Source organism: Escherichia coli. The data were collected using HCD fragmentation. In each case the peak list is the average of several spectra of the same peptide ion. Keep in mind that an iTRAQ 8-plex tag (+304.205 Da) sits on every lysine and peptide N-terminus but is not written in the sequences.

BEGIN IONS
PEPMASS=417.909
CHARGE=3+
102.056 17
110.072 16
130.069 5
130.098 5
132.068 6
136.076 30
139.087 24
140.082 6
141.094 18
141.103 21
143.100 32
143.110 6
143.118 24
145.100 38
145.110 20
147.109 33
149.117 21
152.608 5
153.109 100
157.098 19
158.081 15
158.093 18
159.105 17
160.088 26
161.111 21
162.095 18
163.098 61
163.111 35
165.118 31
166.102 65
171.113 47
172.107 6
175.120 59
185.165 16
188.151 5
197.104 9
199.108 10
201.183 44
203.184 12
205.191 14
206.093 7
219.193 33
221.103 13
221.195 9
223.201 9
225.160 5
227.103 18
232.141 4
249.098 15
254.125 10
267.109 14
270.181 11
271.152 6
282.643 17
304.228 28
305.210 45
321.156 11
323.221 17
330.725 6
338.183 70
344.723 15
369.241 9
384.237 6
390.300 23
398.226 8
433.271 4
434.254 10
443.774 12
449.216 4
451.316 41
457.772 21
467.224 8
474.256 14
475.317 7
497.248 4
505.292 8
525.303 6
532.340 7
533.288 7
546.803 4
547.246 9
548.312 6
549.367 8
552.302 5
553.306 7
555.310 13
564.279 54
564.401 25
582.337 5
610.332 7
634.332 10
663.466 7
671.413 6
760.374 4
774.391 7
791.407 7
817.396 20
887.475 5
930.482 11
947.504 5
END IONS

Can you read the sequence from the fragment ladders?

Precursor record: m/z 417.909 | charge 3+ | neutral mass 1250.705 Da.

y series | from C-terminus | start H2O + H+ (19.018):
y1 175.120: +156.102 = R
y2 338.183: +163.063 = Y
y3 467.224: +129.041 = E
y4 564.279: +97.055 = P
Last y ion to whole peptide (MH+): 687.43 = a gap of unknown composition

b ladder, read from the N-terminal end, beginning with a proton (1.007):
b2 475.317: +474.310 = possibly A + V, or G + L/I, after taking off the terminal +304.21 (order not shown)
b3 532.340: +57.023 = G

b 532.340 plus y 564.279 differs from the neutral mass plus two protons by 156.10 = R

Result: [474.310]GRPEYR, incomplete where a mass is shown.

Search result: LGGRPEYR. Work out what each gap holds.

The gap of 474.310 is (itraq8)-LG, calculated 474.311.
Whole peptide: calculated 1250.704 Da, measured 1250.705.

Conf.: 0.99
Peak labels:
* 338.183 = y(2)
* 175.120 = y(1)
* 564.279 = y(4)
* 305.210 = intact tag
* 136.076 = imm(Y)
* 390.300 = a(1)
* 457.772 = b(6)++
* 817.396 = y(7)-NH3
* 158.093 = y(1)-NH3
* 102.056 = imm(E)
* 282.643 = y(4)++
* 344.723 = b(4)++
* 321.156 = y(2)-NH3
* 547.246 = y(4)-NH3
* 467.224 = y(3)
* 475.317 = b(2)
* 532.340 = b(3)
* 671.413 = b(4)-NH3
* 271.152 = internal GGR
* 760.374 = y(6)-NH3
* 449.216 = y(3)-H2O